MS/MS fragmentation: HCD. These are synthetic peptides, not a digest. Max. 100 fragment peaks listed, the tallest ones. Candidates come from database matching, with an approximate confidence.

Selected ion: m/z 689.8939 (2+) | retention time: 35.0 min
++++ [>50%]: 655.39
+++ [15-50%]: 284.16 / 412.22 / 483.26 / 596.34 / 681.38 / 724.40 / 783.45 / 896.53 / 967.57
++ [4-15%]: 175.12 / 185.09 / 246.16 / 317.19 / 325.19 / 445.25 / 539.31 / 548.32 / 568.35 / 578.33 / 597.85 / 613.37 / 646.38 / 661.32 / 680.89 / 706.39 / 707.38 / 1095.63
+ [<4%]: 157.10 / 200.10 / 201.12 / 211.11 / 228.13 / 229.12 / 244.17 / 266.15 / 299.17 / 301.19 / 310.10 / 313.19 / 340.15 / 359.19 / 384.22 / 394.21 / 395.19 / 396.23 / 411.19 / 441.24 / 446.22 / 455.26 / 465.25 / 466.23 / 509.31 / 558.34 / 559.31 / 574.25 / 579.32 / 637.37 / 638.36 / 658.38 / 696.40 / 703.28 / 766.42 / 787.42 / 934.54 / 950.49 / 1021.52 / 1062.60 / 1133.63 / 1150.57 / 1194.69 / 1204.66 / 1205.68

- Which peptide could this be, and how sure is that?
  SPVQALQPLQAAR - 99%

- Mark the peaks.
  m/z 157.10: a2
m/z 175.12: y1
m/z 185.09: b2
m/z 200.10: int QA
m/z 228.13: int VQ
m/z 246.16: y2
m/z 266.15: b3-H2O
m/z 284.16: b3
m/z 299.17: int VQA
m/z 313.19: int QAL
m/z 317.19: y3
m/z 325.19: int PVQ
m/z 384.22: a4
m/z 394.21: b4-H2O
m/z 395.19: b4-NH3
m/z 396.23: int PVQA
m/z 412.22: b4
m/z 441.24: int QALQ
m/z 445.25: y4
m/z 455.26: a5
m/z 465.25: b5-H2O
m/z 466.23: b5-NH3
m/z 483.26: b5
m/z 509.31: int PVQAL
m/z 548.32: y10++
m/z 558.34: y5
m/z 568.35: a6
m/z 578.33: b6-H2O
m/z 579.32: b6-NH3
m/z 596.34: b6
m/z 597.85: y11++
m/z 637.37: int PVQALQ
m/z 638.36: y6-NH3
m/z 646.38: y12++
m/z 655.39: y6
m/z 680.89: p-H2O++
m/z 681.38: p-NH3++
m/z 696.40: a7
m/z 706.39: b7-H2O
m/z 707.38: b7-NH3
m/z 724.40: b7
m/z 766.42: y7-NH3
m/z 783.45: y7
m/z 896.53: y8
m/z 934.54: b9
m/z 967.57: y9
m/z 1062.60: b10
m/z 1095.63: y10
m/z 1133.63: b11
m/z 1194.69: y11
m/z 1204.66: b12

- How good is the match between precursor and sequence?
  A theoretical m/z of 689.8937 puts the error at +0.3 ppm.